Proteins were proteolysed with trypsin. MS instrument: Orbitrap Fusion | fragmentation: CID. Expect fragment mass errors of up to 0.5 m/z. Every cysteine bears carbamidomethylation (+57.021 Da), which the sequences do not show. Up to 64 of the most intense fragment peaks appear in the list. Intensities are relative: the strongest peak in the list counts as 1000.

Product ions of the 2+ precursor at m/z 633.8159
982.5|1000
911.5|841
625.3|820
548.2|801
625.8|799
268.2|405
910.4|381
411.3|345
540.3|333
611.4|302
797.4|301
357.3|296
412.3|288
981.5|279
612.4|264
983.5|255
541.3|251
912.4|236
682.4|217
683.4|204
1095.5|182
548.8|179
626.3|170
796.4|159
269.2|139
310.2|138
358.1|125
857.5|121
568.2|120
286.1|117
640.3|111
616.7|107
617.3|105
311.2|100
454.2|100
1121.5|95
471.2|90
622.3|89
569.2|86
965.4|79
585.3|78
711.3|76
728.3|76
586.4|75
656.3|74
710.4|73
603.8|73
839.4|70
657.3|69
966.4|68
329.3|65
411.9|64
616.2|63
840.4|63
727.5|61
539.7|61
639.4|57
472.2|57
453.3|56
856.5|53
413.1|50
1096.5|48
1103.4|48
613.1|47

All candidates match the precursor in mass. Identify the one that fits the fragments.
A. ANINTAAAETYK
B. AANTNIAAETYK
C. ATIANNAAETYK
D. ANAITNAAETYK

Best fit: C

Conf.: secure, 99%
Assigned peaks: 268.2 b3-H2O, 286.1 b3, 310.2 y2, 329.3 a4, 357.3 b4, 411.3 y3, 453.3 b5-H2O, 454.2 b5-NH3, 471.2 b5, 540.3 y4, 548.2 y10++, 585.3 b6, 611.4 y5, 625.8 parent-NH3++, 639.4 b7-NH3, 656.3 b7, 682.4 y6, 710.4 b8-NH3, 727.5 b8, 796.4 y7, 839.4 b9-NH3, 856.5 b9, 910.4 y8, 981.5 y9